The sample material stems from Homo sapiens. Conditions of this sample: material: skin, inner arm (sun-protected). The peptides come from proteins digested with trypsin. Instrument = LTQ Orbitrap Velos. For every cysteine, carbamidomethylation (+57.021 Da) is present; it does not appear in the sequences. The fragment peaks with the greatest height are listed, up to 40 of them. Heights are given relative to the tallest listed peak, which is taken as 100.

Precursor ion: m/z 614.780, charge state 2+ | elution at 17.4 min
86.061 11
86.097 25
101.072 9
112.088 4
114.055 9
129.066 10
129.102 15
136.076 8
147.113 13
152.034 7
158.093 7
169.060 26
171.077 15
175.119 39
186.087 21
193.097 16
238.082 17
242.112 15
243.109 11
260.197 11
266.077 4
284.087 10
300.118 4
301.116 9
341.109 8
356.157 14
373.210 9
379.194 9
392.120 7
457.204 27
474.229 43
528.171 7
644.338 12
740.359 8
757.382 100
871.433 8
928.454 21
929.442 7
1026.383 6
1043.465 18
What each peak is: 175.119 = y1 +R | 474.229 = y4 +P[Oxidation]GE | 644.338 = y6 +GL | 757.382 = y7 +P[Oxidation] | 379.194 = y7²⁺ | 871.433 = y8 +N | 928.454 = y9 +G | 1043.465 = y10 +D | 186.087 = b2 +GQ | 301.116 = b3 +D | 457.204 = y4-NH3 | 740.359 = y7-NH3 | 169.060 = b2-NH3 | 284.087 = b3-NH3 | 341.109 = b4-NH3 | 158.093 = a2 | 171.077 = int(P[Oxidation]G) | 300.118 = int(P[Oxidation]GE) | 86.097 = immonium L/I | 101.072 = immonium Q | 112.088 = immonium R-NH3
Possible identities:
#1 GQDGNP[Oxidation]GLP[Oxidation]GER: moderate